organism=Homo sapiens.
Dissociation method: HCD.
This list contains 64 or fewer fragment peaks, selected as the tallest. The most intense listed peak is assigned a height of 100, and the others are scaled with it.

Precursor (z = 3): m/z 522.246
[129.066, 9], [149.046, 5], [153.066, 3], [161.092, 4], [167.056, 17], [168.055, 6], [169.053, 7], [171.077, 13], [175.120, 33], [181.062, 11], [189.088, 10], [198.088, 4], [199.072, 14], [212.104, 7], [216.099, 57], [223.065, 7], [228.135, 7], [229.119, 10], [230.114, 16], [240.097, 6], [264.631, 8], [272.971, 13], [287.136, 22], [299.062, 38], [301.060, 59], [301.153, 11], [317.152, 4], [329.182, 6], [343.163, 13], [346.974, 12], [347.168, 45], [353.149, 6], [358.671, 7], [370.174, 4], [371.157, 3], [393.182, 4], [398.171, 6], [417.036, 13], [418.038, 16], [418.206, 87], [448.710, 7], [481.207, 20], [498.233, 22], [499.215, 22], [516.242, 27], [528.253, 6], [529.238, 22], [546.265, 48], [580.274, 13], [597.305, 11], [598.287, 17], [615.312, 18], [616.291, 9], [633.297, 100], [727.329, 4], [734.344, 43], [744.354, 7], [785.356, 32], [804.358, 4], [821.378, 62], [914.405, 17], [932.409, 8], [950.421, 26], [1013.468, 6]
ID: TNATGAVESTSQAGDR
Estimated probability: 0.99
Competing matches: n/a
Modified residues: none | Chemical formula: C60H101N21O28 | Monoisotopic mass: 1563.7125 Da | Explained intensity: 72% | Organism: Homo sapiens | Neutral mass: 1563.716 Da
Annotation:
  175.120 y1
  347.168 y3
  418.206 y4
  546.265 y5
  633.297 y6
  317.152 y6²⁺
  734.344 y7
  821.378 y8
  950.421 y9
  216.099 b2
  287.136 b3
  516.242 b6
  615.312 b7
  744.354 b8
  528.253 y5-H2O
  529.238 y5-NH3
  264.631 y5-H2O²⁺
  358.671 y7-H2O²⁺
  804.358 y8-NH3
  932.409 y9-H2O
  580.274 y12-H2O²⁺
  198.088 b2-H2O
  199.072 b2-NH3
  370.174 b4-H2O
  371.157 b4-NH3
  498.233 b6-H2O
  499.215 b6-NH3
  597.305 b7-H2O
  598.287 b7-NH3
  727.329 b8-NH3
  129.066 int. GA
  161.092 int. ST-CO
  171.077 int. ST-H2O
  189.088 int. ST
  212.104 int. ATG-H2O
  228.135 int. GAV
  229.119 int. VE
  230.114 int. ATG
  301.153 int. ATGA
  329.182 int. TGAV